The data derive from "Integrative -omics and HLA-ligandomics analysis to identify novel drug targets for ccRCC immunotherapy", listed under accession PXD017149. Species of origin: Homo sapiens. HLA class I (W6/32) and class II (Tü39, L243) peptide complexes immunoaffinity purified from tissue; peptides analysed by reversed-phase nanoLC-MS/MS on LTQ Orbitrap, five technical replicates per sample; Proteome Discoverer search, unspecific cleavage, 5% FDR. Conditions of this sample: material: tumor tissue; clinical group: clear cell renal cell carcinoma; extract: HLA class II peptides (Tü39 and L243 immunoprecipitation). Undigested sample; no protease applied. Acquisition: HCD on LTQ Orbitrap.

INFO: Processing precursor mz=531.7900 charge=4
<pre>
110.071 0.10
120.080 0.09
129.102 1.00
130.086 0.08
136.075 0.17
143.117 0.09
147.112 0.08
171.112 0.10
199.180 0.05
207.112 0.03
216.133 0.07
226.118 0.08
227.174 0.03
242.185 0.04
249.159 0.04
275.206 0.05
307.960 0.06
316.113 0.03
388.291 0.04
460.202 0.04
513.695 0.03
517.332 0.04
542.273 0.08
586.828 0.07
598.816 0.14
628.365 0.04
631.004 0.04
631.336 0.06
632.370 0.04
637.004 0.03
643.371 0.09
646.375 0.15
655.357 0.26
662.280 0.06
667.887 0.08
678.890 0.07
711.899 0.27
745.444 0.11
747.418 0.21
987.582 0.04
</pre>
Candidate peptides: {"SKEDAMKAYINKVEELKK": "99%"}
Modifications: none | Backbone bonds with an ion: 12 of 17 | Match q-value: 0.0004 | Protein: Acyl-CoA-binding protein (DBI, P07108) | Taxon: Homo sapiens | Precursor neutral mass: 2123.131 Da | Order not fixed by the main ion series: S1-K2, E3-D4, A5-M6, Y9-I10, N11-K12
Labelled peaks:
<pre>
110.071 0.10 unassigned
120.080 0.09 unassigned
129.102 1.00 y1-H2O
130.086 0.08 y1-NH3
136.075 0.17 immonium Y
143.117 0.09 unassigned
147.112 0.08 y1
171.112 0.10 unassigned
199.180 0.05 unassigned
207.112 0.03 unassigned
216.133 0.07 b2
226.118 0.08 unassigned
227.174 0.03 unassigned
242.185 0.04 unassigned
249.159 0.04 unassigned
275.206 0.05 y2
307.960 0.06 unassigned
316.113 0.03 internal EDA
388.291 0.04 y3
460.202 0.04 b4
513.695 0.03 unassigned
517.332 0.04 y4
542.273 0.08 unassigned
586.828 0.07 unassigned
598.816 0.14 unassigned
628.365 0.04 y5-H2O
631.004 0.04 unassigned
631.336 0.06 unassigned
632.370 0.04 y10^2
637.004 0.03 y16^3
643.371 0.09 unassigned
646.375 0.15 y5
655.357 0.26 unassigned
662.280 0.06 b6
667.887 0.08 y11^2
678.890 0.07 unassigned
711.899 0.27 unassigned
745.444 0.11 y6
747.418 0.21 unassigned
987.582 0.04 y8
</pre>